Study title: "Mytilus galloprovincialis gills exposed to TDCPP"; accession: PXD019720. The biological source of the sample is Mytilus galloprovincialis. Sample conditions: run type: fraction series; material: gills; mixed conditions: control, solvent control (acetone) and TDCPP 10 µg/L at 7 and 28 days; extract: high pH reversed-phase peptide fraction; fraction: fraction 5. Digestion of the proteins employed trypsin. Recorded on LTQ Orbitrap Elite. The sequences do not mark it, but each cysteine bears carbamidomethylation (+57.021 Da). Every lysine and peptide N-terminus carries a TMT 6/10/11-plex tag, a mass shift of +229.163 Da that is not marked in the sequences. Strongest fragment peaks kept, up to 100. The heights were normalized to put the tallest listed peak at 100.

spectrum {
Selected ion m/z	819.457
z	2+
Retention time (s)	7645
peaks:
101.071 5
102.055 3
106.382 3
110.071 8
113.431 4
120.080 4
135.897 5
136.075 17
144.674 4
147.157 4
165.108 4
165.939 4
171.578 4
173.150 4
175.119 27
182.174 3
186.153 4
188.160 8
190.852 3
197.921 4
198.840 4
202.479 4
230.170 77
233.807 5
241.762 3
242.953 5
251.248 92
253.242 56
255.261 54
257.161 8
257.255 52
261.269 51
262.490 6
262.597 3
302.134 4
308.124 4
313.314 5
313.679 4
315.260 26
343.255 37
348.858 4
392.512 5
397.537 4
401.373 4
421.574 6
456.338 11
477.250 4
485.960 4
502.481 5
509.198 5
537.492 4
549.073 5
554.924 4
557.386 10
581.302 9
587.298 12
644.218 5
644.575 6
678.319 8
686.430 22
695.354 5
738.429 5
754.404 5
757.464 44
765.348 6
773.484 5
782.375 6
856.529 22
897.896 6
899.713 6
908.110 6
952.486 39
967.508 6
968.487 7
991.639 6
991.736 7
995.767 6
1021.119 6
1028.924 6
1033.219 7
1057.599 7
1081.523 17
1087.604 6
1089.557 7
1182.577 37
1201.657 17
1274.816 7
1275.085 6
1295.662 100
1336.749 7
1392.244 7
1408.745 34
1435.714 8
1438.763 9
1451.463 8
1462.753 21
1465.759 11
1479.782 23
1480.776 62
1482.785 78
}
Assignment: ILTEAVSNSGYVR
Confidence: near certain, 99%
Mods: only the fixed ones
Formula: C69[13C]4H121N18[15N]O23
Monoisotopic mass: 1636.8987 Da
Cleavages seen: 10 of 12
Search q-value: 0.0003
Observed mass: 1636.899 Da
Residues whose order the peaks leave open: S9-G10, Y11-V12
Labelled peaks:
175.119 y1
581.302 y5
695.354 y6
782.375 y7
952.486 y9
1081.523 y10
1182.577 y11
1295.662 y12
343.255 b1
456.338 b2
557.386 b3
686.430 b4
757.464 b5
856.529 b6
1057.599 b8
1201.657 b10
257.161 y2-NH3
477.250 y4-NH3
678.319 y6-NH3
765.348 y7-NH3
315.260 a1
302.134 int(TEA)
308.124 int(SGY)
102.055 Imm-E
136.075 Imm-Y
230.170 cleaved tag